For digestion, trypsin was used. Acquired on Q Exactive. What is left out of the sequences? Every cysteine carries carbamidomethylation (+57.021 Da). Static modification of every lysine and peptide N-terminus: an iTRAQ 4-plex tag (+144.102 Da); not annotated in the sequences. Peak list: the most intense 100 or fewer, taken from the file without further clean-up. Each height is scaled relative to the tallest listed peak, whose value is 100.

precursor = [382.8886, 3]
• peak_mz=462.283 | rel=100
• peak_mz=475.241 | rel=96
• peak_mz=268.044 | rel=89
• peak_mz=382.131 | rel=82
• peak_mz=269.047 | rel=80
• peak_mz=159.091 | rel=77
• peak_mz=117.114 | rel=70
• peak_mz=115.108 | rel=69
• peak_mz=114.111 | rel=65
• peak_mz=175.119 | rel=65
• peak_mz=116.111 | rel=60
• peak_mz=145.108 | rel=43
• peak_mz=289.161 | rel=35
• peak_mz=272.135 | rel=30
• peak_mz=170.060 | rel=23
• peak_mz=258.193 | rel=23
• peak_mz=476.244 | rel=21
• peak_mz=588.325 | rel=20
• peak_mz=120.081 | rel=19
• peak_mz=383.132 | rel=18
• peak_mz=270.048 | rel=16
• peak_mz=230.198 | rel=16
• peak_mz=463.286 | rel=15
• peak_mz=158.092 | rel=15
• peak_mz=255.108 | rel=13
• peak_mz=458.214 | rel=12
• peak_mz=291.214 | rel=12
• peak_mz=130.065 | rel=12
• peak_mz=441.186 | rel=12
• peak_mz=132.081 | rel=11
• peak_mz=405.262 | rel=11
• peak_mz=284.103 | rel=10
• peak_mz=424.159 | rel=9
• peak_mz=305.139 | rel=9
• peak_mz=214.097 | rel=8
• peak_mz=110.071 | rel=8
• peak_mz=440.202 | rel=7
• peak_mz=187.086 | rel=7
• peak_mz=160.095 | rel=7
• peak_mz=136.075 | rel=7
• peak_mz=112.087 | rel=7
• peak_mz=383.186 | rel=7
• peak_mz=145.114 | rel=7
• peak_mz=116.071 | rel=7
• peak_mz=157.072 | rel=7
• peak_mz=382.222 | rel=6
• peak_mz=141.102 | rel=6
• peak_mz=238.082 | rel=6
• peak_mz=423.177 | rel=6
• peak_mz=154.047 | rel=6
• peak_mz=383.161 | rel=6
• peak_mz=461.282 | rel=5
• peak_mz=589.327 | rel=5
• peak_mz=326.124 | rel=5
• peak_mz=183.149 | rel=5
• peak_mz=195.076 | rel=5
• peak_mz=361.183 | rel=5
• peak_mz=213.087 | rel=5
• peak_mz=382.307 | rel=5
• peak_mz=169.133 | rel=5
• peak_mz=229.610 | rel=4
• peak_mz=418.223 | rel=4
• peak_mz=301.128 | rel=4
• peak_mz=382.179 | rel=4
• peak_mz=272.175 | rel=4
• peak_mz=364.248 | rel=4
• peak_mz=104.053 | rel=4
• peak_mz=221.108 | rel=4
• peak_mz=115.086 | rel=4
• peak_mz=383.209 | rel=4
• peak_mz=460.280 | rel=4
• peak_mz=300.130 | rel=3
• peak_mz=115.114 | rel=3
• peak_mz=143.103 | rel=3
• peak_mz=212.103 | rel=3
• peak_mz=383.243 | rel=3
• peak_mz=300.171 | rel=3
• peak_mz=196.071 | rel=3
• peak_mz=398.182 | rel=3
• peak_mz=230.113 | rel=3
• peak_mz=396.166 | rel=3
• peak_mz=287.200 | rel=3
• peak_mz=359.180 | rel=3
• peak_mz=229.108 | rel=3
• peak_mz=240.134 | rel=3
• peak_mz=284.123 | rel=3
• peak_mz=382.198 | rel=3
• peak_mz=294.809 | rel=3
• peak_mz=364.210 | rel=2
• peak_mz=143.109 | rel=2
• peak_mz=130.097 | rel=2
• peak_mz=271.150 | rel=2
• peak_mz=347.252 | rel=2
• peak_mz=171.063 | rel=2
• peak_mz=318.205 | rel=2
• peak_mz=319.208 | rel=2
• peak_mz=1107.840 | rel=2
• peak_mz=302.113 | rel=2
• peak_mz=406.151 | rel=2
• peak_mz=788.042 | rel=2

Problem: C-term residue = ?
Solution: That is arginine (R).

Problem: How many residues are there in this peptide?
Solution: 8 residues in total.

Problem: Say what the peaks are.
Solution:
immonium R-NH3: 112.087
reporter: 114.111
reporter: 115.108
reporter: 115.114
reporter: 116.111
reporter: 117.114
immonium F: 120.081
whole tag: 145.108
y1-NH3: 158.092
immonium W: 159.091
immonium W+i: 160.095
y1: 175.119
y3-NH3^2: 229.610
a1: 230.198
b1: 258.193
y2-H2O: 271.150
y2-NH3: 272.135
internal IW-CO: 272.175
y2: 289.161
internal IW: 300.171
internal WN: 301.128
b2: 405.262
y3-NH3: 458.214
b3: 462.283
b3+i: 463.286
y3: 475.241
y3+i: 476.244
y4: 588.325
y4+i: 589.327

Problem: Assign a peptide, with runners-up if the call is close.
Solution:
1. IFGPIWNR (prob. 0.99)

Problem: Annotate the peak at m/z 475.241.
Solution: m/z 475.241 is labelled y3, which refers to the last 3 residues (WNR), charge 1+.